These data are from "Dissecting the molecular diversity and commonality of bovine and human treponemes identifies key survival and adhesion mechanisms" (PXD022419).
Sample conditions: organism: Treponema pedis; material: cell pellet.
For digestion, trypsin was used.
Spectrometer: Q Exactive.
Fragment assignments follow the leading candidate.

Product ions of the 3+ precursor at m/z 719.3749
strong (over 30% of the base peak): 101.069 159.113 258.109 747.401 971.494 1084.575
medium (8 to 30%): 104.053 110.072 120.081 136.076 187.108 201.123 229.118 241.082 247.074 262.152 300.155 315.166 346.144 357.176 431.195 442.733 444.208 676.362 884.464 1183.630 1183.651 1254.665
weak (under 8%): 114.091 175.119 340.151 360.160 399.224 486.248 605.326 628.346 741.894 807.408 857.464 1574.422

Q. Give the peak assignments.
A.
175.119	y1 +R
262.152	y2 +S
605.326	y5 +TLE
676.362	y6 +A
747.401	y7 +A
884.464	y8 +H
442.733	y8^2
971.494	y9 +S
486.248	y9^2
1084.575	y10 +I
1183.651	y11 +V
1254.665	y12 +A
741.894	y14^2 +DL
807.408	y15^2 +M
187.108	b2 +SV
315.166	b3 +Q
444.208	b4 +E
159.113	a2
201.123	internal-IS
229.118	internal-EV
247.074	internal-MD
258.109	internal-QE
300.155	internal-DLA
346.144	internal-VMD
357.176	internal-VQE
360.160	internal-EVM
399.224	internal-DLAV
431.195	internal-MDLA
101.069	Imm-Q
104.053	Imm-M
110.072	Imm-H

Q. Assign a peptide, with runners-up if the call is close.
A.
1. SVQEVMDLAVISHAATLESR, probability 99%

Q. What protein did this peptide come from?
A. Pyruvate ferredoxin/flavodoxin oxidoreductase (TPE_0803, S6A867, Treponema pedis), residues 139 to 158.